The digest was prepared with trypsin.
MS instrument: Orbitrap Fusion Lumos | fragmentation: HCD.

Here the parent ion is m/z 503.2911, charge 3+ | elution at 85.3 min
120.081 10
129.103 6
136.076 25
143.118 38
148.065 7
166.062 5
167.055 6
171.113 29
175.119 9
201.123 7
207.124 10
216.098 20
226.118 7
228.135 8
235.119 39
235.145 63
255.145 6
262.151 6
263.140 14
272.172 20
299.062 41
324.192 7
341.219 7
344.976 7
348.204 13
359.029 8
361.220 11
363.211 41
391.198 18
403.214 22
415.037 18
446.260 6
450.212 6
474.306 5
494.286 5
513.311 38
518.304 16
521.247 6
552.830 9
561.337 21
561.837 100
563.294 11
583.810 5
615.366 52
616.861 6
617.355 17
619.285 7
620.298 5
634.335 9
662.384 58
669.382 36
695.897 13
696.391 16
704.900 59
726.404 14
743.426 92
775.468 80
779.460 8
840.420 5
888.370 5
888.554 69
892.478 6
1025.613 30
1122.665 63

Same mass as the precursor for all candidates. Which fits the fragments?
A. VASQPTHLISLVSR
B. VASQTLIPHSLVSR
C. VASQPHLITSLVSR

C, namely VASQPHLITSLVSR.

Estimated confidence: near certain, 99%
Fragment annotation:
y(10)^2: 561.84
y(7): 775.47
y(8): 888.55
y(10): 1122.67
y(13)^2: 704.90
y(6): 662.38
int(PH): 235.12
y(9)^2: 513.31
a(2): 143.12
y(12)^2: 669.38
y(9): 1025.61
b(2): 171.11
y(5): 561.34
int(SQ): 216.10
y(11)-17^2: 617.36
y(13)-17^2: 696.39
int(PHL): 348.20
y(13)-18^2: 695.90
y(3): 361.22
int(PH-28): 207.12
y(1): 175.12
y(10)-18^2: 552.83
int(SL): 201.12
int(QP): 226.12
y(2): 262.15
y(11)-18^2: 616.86
int(SQPH): 450.21
y(4): 474.31